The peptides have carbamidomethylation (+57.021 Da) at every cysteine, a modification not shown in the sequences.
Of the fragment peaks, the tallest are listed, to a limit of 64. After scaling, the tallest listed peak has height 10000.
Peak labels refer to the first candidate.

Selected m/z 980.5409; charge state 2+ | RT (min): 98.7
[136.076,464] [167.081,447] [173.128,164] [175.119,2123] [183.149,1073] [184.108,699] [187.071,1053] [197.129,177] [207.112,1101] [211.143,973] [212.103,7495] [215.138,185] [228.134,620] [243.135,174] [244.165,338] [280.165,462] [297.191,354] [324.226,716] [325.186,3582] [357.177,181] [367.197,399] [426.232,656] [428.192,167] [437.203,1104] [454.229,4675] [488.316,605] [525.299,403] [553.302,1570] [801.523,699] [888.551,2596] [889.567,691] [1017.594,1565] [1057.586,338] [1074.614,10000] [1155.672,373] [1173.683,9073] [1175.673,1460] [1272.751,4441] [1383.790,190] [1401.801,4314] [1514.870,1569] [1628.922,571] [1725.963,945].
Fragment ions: 175.119 y1; 184.108 internal PN-28; 187.071 internal GE; 207.112 a2; 212.103 internal PN; 215.138 internal LE-28; 228.134 internal NL; 243.135 internal LE; 325.186 internal PNL; 357.177 internal NLE; 428.192 b4-18; 454.229 internal PNLE; 488.316 y4; 801.523 y7; 888.551 y8; 1017.594 y9; 1057.586 y10-17; 1074.614 y10; 1155.672 y11-18; 1173.683 y11; 1272.751 y12; 1383.790 y13-18; 1401.801 y13; 1514.870 y14; 1628.922 y15; 1725.963 y16
Top hit: SFPNLEVVGESSLLSLLR
Confidence in the match: 99%
Chemical formula: C88H146N22O28
Matched intensity: 84%
Bonds covered: 12 of 17
Neutral mass: 1959.067 Da
Order taken from the database: S1-F2, S12-L14, S15-L17

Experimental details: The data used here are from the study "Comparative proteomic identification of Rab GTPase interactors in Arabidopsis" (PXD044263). Sample: Arabidopsis thaliana. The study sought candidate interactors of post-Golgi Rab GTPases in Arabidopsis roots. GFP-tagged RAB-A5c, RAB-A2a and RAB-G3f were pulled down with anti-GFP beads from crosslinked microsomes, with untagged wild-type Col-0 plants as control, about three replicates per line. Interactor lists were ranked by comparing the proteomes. Proteolytic enzyme: trypsin. The measurements were made on Q Exactive.